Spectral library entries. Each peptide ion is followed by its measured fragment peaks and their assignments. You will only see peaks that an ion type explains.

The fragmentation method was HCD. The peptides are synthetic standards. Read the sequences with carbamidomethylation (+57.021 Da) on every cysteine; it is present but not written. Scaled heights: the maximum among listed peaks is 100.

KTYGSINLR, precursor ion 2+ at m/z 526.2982
112.087, 2 <immonium R-NH3>;
136.076, 8 <immonium Y>;
158.093, 3 <y1-NH3>;
175.119, 21 <y1>;
200.139, 3 <internal IN-CO>;
212.139, 8 <b2-H2O>;
213.123, 5 <b2-NH3>;
221.092, 2 <internal YG>;
228.134, 6 <internal IN>;
230.150, 9 <b2>;
237.123, 10 <internal TY-CO>;
247.108, 2 <internal TY-H2O>;
265.118, 3 <internal TY>;
271.176, 4 <y2-NH3>;
288.203, 4 <y2>;
308.124, 3 <internal YGS>;
315.167, 2 <internal SIN>;
322.140, 1 <internal TYG>;
372.187, 2 <internal GSIN>;
375.202, 2 <b3-H2O>;
385.219, 9 <y3-NH3>;
393.213, 2 <b3>;
402.246, 6 <y3>;
409.172, 2 <internal TYGS>;
498.305, 1 <y4-NH3>;
515.330, 6 <y4>;
517.790, 4 <parent-NH3²⁺>;
602.363, 12 <y5>;
641.373, 2 <y6-H2O>;
642.360, 3 <y6-NH3>;
659.384, 55 <y6>;
804.436, 3 <y7-H2O>;
805.424, 5 <y7-NH3>;
822.447, 100 <y7>;
905.485, 11 <y8-H2O>;
923.495, 84 <y8>
Confidence: secure, 99%

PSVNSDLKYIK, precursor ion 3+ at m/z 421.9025
129.102, 30 <y1-H2O>;
130.086, 12 <y1-NH3>;
136.076, 4 <immonium Y>;
147.113, 21 <y1>;
157.097, 10 <a2>;
159.113, 20 <internal SV-CO>;
167.081, 3 <b2-H2O>;
185.092, 12 <b2>;
187.108, 10 <internal SV>;
202.082, 3 <internal NS>;
214.118, 3 <internal VN>;
260.197, 5 <y2>;
266.150, 6 <b3-H2O>;
276.182, 4 <y4²⁺>;
284.160, 4 <b3>;
301.150, 3 <internal SVN>;
317.108, 3 <internal NSD>;
332.723, 100 <y5²⁺>;
390.235, 10 <y6²⁺>;
398.202, 7 <b4>;
405.247, 3 <y3-H2O>;
415.899, 11 <parent-H2O³⁺>;
416.178, 4 <internal VNSD>;
433.752, 4 <y7²⁺>;
467.224, 3 <b5-H2O>;
482.261, 3 <y8-NH3²⁺>;
485.235, 4 <b5>;
490.774, 25 <y8²⁺>;
493.750, 6 <b9-H2O²⁺>;
502.756, 11 <b9²⁺>;
531.301, 3 <y9-H2O²⁺>;
533.345, 3 <y4-H2O>;
540.308, 25 <y9²⁺>;
551.355, 21 <y4>;
559.298, 5 <b10²⁺>;
574.819, 6 <y10-H2O²⁺>;
575.317, 11 <y10-NH3²⁺>;
582.252, 10 <b6-H2O>;
583.824, 87 <y10²⁺>;
600.262, 42 <b6>;
664.438, 8 <y5>;
713.348, 3 <b7>;
779.465, 5 <y6>;
841.443, 5 <b8>;
866.498, 9 <y7>;
963.517, 3 <y8-NH3>;
980.540, 21 <y8>;
1004.507, 3 <b9>
Confidence: secure, 99%

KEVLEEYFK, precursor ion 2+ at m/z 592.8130
120.081, 19 <immonium F>;
129.102, 100 <y1-H2O>;
130.086, 14 <y1-NH3>;
136.076, 11 <immonium Y>;
147.113, 28 <y1>;
201.123, 2 <internal EV-CO>;
213.159, 2 <internal VL>;
229.118, 3 <internal EV>;
240.134, 31 <b2-H2O>;
241.117, 15 <b2-NH3>;
243.134, 4 <internal LE>;
258.145, 11 <b2>;
259.093, 4 <internal EE>;
276.171, 4 <y2-H2O>;
293.113, 2 <internal EY>;
294.181, 29 <y2>;
324.191, 2 <internal EVL-H2O>;
329.218, 3 <a3>;
339.203, 7 <b3-H2O>;
340.186, 7 <b3-NH3>;
342.203, 4 <internal EVL>;
357.213, 11 <b3>;
372.177, 8 <internal LEE>;
404.145, 2 <internal EEY-H2O>;
422.156, 6 <internal EEY>;
442.302, 2 <a4>;
457.245, 22 <y3>;
470.297, 5 <b4>;
471.244, 8 <internal EVLE>;
535.242, 4 <internal LEEY>;
568.277, 4 <y4-H2O>;
583.809, 4 <parent-H2O²⁺>;
584.301, 37 <parent-NH3²⁺>;
586.288, 17 <y4>;
599.339, 4 <b5>;
697.319, 3 <y5-H2O>;
710.373, 2 <b6-H2O>;
711.359, 4 <b6-NH3>;
715.330, 19 <y5>;
728.383, 10 <b6>;
828.414, 30 <y6>;
863.452, 2 <a7>;
874.422, 2 <b7-NH3>;
891.446, 11 <b7>;
927.483, 49 <y7>;
1038.515, 10 <b8>;
1056.525, 43 <y8>
Confidence: secure, 99%

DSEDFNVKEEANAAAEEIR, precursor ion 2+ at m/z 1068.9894
175.119, 18 <y1>;
288.203, 21 <y2>;
314.096, 4 <b3-H2O>;
332.107, 6 <b3>;
417.243, 11 <y3>;
429.123, 4 <b4-H2O>;
447.134, 16 <b4>;
546.290, 10 <y4>;
566.213, 7 <a5>;
576.191, 5 <b5-H2O>;
594.205, 13 <b5>;
617.325, 18 <y5>;
665.831, 7 <y12²⁺>;
666.333, 8 <y12²⁺ isotope>;
688.362, 18 <y6>;
691.221, 6 <b6-NH3>;
708.243, 15 <b6>;
715.365, 7 <y13²⁺>;
759.401, 14 <y7>;
789.310, 7 <b7-H2O>;
790.294, 12 <b7-NH3>;
807.317, 40 <b7>;
837.413, 4 <y15-NH3²⁺>;
845.924, 48 <y15²⁺>;
873.443, 21 <y8>;
903.437, 16 <y16²⁺>;
918.384, 4 <b8-NH3>;
944.479, 31 <y9>;
967.962, 8 <y17²⁺>;
1011.477, 36 <y18²⁺>;
1046.449, 4 <b9-H2O>;
1059.986, 38 <parent-H2O²⁺>;
1060.480, 100 <parent-NH3²⁺>;
1064.459, 22 <b9>;
1073.521, 36 <y10>;
1202.566, 68 <y11>;
1264.535, 6 <b11>;
1330.660, 71 <y12>;
1429.728, 16 <y13>;
1543.784, 10 <y14>
Confidence: secure, 99%

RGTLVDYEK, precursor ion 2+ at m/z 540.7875
129.102, 38 <y1-H2O>;
130.086, 22 <y1-NH3>;
136.076, 30 <immonium Y>;
147.113, 27 <y1>;
215.102, 2 <internal VD>;
251.103, 4 <internal DY-CO>;
258.145, 17 <y2-H2O>;
264.169, 1 <b5²⁺>;
265.118, 3 <internal YE-CO>;
276.155, 7 <y2>;
279.098, 2 <internal DY>;
293.113, 3 <internal YE>;
371.229, 3 <internal GTLV>;
400.265, 3 <a4>;
411.234, 2 <b4-NH3>;
428.261, 12 <b4>;
439.219, 9 <y3>;
499.336, 8 <a5>;
527.330, 10 <b5>;
531.782, 2 <parent-H2O²⁺>;
554.243, 3 <y4>;
625.331, 12 <b6-NH3>;
642.357, 100 <b6>;
777.426, 4 <a7>;
788.390, 1 <b7-NH3>;
805.421, 15 <b7>;
906.468, 18 <a8>;
917.429, 1 <b8-NH3>;
934.463, 12 <b8>
Confidence: secure, 99%

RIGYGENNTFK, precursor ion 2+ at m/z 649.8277
120.081, 13 <immonium F>;
129.102, 12 <y1-H2O>;
130.086, 7 <y1-NH3>;
147.113, 21 <y1>;
270.192, 2 <b2>;
276.171, 3 <y2-H2O>;
294.181, 21 <y2>;
395.229, 6 <y3>;
452.716, 4 <b8²⁺>;
490.274, 3 <b4>;
494.236, 11 <b9-H2O²⁺>;
503.241, 17 <b9²⁺>;
509.273, 2 <y4>;
547.297, 1 <b5>;
567.769, 5 <b10-H2O²⁺>;
576.781, 3 <b10²⁺>;
623.312, 9 <y5>;
640.824, 51 <parent-H2O²⁺>;
641.318, 100 <parent-NH3²⁺>;
676.340, 10 <b6>;
790.388, 5 <b7>;
904.425, 9 <b8>;
977.482, 3 <a9>;
987.471, 4 <b9-H2O>;
1005.475, 23 <b9>;
1029.470, 2 <y9>;
1135.516, 2 <b10-NH3>;
1142.537, 3 <y10>;
1152.544, 22 <b10>
Confidence: secure, 99%